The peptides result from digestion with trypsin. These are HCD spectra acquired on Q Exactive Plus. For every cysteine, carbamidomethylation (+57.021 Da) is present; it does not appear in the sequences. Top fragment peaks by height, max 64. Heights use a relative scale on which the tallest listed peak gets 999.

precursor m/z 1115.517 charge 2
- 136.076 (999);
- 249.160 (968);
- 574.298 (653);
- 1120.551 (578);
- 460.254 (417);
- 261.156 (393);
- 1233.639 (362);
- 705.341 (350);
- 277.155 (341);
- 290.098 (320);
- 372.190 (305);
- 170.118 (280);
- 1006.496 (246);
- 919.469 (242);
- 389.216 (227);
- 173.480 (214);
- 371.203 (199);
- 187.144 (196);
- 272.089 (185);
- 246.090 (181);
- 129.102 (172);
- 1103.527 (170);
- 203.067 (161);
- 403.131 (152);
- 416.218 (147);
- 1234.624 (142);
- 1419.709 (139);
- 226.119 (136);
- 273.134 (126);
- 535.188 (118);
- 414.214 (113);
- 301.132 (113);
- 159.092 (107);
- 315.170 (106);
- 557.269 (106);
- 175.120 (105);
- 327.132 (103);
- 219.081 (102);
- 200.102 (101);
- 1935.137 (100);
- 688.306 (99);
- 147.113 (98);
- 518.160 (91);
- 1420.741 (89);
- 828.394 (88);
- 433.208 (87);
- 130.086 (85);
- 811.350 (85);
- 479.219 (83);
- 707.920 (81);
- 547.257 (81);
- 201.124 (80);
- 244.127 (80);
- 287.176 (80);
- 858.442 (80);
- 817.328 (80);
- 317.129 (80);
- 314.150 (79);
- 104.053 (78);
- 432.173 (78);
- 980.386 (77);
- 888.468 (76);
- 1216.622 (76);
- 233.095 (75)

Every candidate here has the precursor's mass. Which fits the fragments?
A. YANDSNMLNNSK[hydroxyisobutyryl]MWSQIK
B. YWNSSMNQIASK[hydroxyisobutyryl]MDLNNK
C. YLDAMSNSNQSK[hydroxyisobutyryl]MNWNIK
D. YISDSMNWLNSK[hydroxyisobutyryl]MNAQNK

D

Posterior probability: 0.90
Peak identities:
ion	m/z
imm(M)	104.053
y1-H2O	129.102
y1-NH3	130.086
imm(Y)	136.076
y1	147.113
imm(W)	159.092
AQ internal	200.102
IS internal	201.124
SD internal	203.067
SM internal	219.081
y2-NH3	244.127
MN internal	246.090
a2	249.160
y2	261.156
SDS-H2O internal	272.089
NW-CO internal	273.134
b2	277.155
SDS internal	290.098
NW internal	301.132
NAQ internal	314.150
LNS internal	315.170
MNA internal	317.129
y3-H2O	371.203
y3-NH3	372.190
y3	389.216
NWL internal	414.214
NSK[hydroxyisobutyryl] internal	416.218
MNW internal	432.173
y4	460.254
b4	479.219
NSK[hydroxyisobutyryl]M internal	547.257
y5-NH3	557.269
y5	574.298
y6-NH3	688.306
y6	705.341
y7	919.469
b8-NH3	980.386
y8	1006.496
y9-NH3	1103.527
y9	1120.551
y10-NH3	1216.622
y10	1233.639
y11	1419.709